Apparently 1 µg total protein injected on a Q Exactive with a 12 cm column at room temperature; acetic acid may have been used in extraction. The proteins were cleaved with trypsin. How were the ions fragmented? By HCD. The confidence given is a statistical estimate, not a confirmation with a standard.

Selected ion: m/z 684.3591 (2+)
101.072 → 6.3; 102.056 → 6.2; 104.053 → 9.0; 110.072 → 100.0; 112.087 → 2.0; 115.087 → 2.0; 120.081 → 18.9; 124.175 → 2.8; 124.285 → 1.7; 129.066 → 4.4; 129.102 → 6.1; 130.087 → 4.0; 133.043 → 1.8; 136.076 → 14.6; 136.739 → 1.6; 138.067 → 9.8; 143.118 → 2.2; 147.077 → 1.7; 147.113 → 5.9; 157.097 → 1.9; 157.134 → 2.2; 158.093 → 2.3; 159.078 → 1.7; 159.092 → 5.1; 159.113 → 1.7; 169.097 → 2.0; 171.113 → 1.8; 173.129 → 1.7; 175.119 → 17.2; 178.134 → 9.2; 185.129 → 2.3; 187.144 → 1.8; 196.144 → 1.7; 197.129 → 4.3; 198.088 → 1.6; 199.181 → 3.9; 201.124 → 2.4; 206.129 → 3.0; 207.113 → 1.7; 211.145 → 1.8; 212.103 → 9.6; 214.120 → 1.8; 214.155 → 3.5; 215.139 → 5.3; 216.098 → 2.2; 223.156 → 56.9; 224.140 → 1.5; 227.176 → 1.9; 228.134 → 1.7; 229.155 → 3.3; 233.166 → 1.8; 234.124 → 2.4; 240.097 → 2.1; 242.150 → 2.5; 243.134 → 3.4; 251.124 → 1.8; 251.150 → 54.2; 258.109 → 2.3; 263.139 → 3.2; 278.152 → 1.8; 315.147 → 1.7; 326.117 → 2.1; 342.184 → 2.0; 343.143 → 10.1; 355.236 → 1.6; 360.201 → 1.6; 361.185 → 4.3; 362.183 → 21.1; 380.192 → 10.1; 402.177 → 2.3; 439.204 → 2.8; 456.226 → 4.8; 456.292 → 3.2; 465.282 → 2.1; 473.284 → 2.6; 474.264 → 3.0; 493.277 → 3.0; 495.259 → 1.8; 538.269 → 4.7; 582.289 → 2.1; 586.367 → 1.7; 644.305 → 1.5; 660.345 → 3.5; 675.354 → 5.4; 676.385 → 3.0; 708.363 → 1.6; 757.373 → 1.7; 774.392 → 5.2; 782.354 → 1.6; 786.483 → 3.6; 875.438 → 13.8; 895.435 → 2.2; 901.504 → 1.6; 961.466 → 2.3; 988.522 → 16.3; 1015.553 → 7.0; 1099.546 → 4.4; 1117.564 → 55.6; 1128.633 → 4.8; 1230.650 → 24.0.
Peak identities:
m/z 102.056: imm E
m/z 110.072: imm H
m/z 112.087: imm R-NH3
m/z 143.118: LG-CO internal
m/z 158.093: y1-NH3
m/z 159.092: imm W
m/z 171.113: LG internal
m/z 175.119: y1
m/z 187.144: IT-CO internal
m/z 197.129: IT-H2O internal
m/z 198.088: TN-H2O internal
m/z 215.139: IT internal
m/z 216.098: TN internal
m/z 223.156: a2
m/z 243.134: LE internal
m/z 251.150: b2
m/z 361.185: y3
m/z 362.183: b3-H2O
m/z 380.192: b3
m/z 402.177: TNW internal
m/z 465.282: a4
m/z 474.264: y4
m/z 493.277: b4
m/z 495.259: b8-H2O++
m/z 660.345: y5
m/z 675.354: prec-H2O++
m/z 708.363: b6
m/z 774.392: y6
m/z 875.438: y7
m/z 988.522: y8
m/z 1099.546: y9-H2O
m/z 1117.564: y9
m/z 1230.650: y10
Best candidate: HLEITNWLGER (firm, 99%)
Molecular formula: C61H94N18O18 | Cleavages seen: 9 of 10 | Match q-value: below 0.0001 | Measured neutral mass: 1366.704 Da | Residues whose order the peaks leave open: G9-E10